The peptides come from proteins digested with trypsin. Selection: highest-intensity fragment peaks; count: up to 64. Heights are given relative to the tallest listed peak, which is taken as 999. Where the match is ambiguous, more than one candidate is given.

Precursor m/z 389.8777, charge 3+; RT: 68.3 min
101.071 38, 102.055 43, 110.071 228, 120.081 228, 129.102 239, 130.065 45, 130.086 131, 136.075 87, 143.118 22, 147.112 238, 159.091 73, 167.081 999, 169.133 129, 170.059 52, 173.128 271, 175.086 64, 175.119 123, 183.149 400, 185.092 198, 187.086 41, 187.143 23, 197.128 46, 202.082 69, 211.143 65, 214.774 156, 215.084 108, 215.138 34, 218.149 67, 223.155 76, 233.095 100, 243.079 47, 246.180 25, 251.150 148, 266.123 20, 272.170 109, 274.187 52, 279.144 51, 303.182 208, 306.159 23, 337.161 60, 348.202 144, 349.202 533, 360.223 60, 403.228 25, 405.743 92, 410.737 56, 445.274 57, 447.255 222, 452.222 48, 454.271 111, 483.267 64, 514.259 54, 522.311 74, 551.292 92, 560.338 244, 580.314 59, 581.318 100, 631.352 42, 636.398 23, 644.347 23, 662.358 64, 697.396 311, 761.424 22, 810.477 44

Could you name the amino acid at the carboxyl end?
K, lysine.

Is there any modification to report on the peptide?
Negative.

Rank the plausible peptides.
EMPIHISNVK
Confidence in the match: 99%

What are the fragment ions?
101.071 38 [?], 102.055 43 [a1], 110.071 228 [imm H], 120.081 228 [?], 129.102 239 [y1-H2O], 130.065 45 [?], 130.086 131 [y1-NH3], 136.075 87 [?], 143.118 22 [?], 147.112 238 [y1], 159.091 73 [?], 167.081 999 [?], 169.133 129 [?], 170.059 52 [?], 173.128 271 [?], 175.086 64 [?], 175.119 123 [?], 183.149 400 [?], 185.092 198 [?], 187.086 41 [?], 187.143 23 [?], 197.128 46 [?], 202.082 69 [?], 211.143 65 [?], 214.774 156 [?], 215.084 108 [?], 215.138 34 [?], 218.149 67 [?], 223.155 76 [?], 233.095 100 [a2], 243.079 47 [b2-H2O], 246.180 25 [y2], 251.150 148 [?], 266.123 20 [?], 272.170 109 [?], 274.187 52 [?], 279.144 51 [?], 303.182 208 [y8+++], 306.159 23 [?], 337.161 60 [?], 348.202 144 [int(PIH)], 349.202 533 [y6++], 360.223 60 [y3], 403.228 25 [?], 405.743 92 [y7++], 410.737 56 [?], 445.274 57 [?], 447.255 222 [y4], 452.222 48 [int(HISN)], 454.271 111 [y8++], 483.267 64 [?], 514.259 54 [?], 522.311 74 [?], 551.292 92 [?], 560.338 244 [y5], 580.314 59 [?], 581.318 100 [?], 631.352 42 [?], 636.398 23 [?], 644.347 23 [?], 662.358 64 [int(PIHISN)], 697.396 311 [y6], 761.424 22 [?], 810.477 44 [y7]